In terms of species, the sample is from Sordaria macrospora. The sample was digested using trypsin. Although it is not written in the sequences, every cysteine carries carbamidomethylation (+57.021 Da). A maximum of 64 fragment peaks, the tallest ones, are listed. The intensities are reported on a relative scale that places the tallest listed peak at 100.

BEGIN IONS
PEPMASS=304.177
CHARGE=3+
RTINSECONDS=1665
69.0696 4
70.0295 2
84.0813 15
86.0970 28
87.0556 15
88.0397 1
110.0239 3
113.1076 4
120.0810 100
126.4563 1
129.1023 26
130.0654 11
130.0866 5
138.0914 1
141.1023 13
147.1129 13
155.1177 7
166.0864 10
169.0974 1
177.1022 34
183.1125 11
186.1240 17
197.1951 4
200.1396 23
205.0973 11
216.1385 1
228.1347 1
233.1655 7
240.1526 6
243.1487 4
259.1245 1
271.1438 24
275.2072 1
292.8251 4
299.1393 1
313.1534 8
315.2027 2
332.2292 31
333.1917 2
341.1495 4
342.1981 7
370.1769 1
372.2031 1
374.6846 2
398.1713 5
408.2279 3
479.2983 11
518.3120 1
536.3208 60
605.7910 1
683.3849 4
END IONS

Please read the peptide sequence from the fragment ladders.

For precursor m/z 304.177 and charge 3+: neutral mass 909.509 Da.

y ladder as read from the C-terminus, with water plus a proton (19.018) as the base:
y1 147.1129: +128.0951 = K
y2 275.2072: +128.0943 = K
y3 332.2292: +57.0220 = G
y4 479.2983: +147.0691 = F
y5 536.3208: +57.0225 = G
y6 683.3849: +147.0641 = F
How far from the last y ion to MH+? 227.13 = maybe A + R, or L/I + N, or Q + V; order not shown

These singly charged ions give only part of the sequence: [227.13 Da]FGFGKK.

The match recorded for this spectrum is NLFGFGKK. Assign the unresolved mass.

NL weighs 227.127, for the gap of 227.13.
The peptide's calculated mass is 909.507 Da.

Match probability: 99%
Matched peaks: 147.1129 (y1), 275.2072 (y2), 332.2292 (y3), 479.2983 (y4), 240.1526 (y4 2+), 536.3208 (y5), 683.3849 (y6), 342.1981 (y6 2+), 228.1347 (b2), 129.1023 (y1-H2O), 130.0866 (y1-NH3), 315.2027 (y3-NH3), 87.0556 (a1), 200.1396 (a2), 177.1022 (internal FG-CO), 186.1240 (internal GK), 205.0973 (internal FG), 333.1917 (internal FGK), 84.0813 (immonium K-NH3), 86.0970 (immonium L/I), 120.0810 (immonium F)